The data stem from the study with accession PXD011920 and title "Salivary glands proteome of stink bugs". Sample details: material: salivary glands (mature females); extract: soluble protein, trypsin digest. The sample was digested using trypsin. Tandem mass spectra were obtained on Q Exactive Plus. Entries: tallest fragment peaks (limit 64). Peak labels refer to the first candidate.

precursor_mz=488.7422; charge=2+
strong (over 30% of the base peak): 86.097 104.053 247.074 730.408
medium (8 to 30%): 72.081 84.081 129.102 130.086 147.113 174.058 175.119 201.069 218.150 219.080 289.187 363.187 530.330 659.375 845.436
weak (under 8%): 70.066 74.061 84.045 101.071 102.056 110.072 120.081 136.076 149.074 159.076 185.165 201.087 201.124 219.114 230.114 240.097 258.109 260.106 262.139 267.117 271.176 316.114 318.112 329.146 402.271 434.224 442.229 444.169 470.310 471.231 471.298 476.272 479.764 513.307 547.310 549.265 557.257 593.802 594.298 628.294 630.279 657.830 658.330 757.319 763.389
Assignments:
147.113 → y(1)
218.150 → y(2)
289.187 → y(3)
402.271 → y(4)
530.330 → y(5)
659.375 → y(6)
730.408 → y(7)
845.436 → y(8)
247.074 → b(2)
318.112 → b(3)
129.102 → y(1)-H2O
130.086 → y(1)-NH3
201.124 → y(2)-NH3
271.176 → y(3)-H2O
513.307 → y(5)-NH3
219.080 → a(2)
201.087 → int AE
230.114 → int EQ-CO
240.097 → int EQ-H2O
258.109 → int EQ
316.114 → int DAE
329.146 → int AEQ
442.229 → int AEQI
444.169 → int DAEQ
84.045 → immonium E-H2O
84.081 → immonium K-NH3
86.097 → immonium L/I
101.071 → immonium Q
102.056 → immonium E
104.053 → immonium M
Call: MDAEQIAAK - 99%
Modified residues: none
Molecular formula: C40H69N11O15S
Intensity explained: 73%
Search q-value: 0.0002
Precursor neutral mass: 975.470 Da
Residues whose order the peaks leave open: none